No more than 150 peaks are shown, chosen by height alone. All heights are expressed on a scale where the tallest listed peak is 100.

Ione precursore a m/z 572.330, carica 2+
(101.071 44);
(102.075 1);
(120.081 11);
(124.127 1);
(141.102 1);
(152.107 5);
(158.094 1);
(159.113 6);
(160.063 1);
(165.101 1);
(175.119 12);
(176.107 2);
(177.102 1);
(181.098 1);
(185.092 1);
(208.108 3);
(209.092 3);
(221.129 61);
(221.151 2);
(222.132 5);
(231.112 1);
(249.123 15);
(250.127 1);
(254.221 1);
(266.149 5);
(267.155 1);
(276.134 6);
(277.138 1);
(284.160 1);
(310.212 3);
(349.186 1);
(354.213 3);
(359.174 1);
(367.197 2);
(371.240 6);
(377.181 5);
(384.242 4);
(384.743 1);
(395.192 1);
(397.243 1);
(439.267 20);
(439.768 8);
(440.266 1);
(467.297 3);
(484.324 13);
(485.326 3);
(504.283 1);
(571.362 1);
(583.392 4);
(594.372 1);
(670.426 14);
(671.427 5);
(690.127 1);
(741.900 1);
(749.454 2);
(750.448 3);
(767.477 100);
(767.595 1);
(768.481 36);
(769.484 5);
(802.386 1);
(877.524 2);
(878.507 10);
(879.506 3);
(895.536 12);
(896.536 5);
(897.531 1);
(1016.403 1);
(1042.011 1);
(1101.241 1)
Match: TFQPSVLK(+68.03)R, probability 99%
Calculated mass: 1142.6448 Da
Neutral mass: 1142.645 Da
Residues the ladder does not order: T1-F2
Assignments: Imm-Q = 101.07; Imm-Q iso1 = 102.08; Imm-F = 120.08; y1-NH3 = 158.09; y1 = 175.12; int. PS = 185.09; a2 = 221.13; a2 iso1 = 222.13; b2-H2O = 231.11; b2 = 249.12; b2 iso1 = 250.13; int. PSV-H2O = 266.15; int. PSV-H2O iso1 = 267.16; int. FQ = 276.13; int. FQ iso1 = 277.14; int. PSV = 284.16; int. LK(+68.03) = 310.21; a3 = 349.19; y2-NH3 = 354.21; b3-H2O = 359.17; y2 = 371.24; b3 = 377.18; y6^2 = 384.24; y6^2 iso1 = 384.74; int. PSVL = 397.24; y7-H2O^2 = 439.27; y7-H2O^2 iso1 = 439.77; y7-H2O^2 iso2 = 440.27; y3-NH3 = 467.30; y3 = 484.32; y3 iso1 = 485.33; y4 = 583.39; y5 = 670.43; y5 iso1 = 671.43; y6-NH3 = 750.45; y6 = 767.48; y6 iso1 = 768.48; y6 iso2 = 769.48; y7-H2O = 877.52; y7-NH3 = 878.51; y7-NH3 iso1 = 879.51; y7 = 895.54; y7 iso1 = 896.54; y7 iso2 = 897.53

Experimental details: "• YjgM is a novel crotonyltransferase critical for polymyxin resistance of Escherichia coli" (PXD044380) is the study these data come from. The material is from Escherichia coli. Recorded for this sample: material: whole-cell protein; genotype: wild type; extract: crotonyl-lysine peptide enrichment. Protease: trypsin. Spectra were recorded on Q Exactive using HCD fragmentation.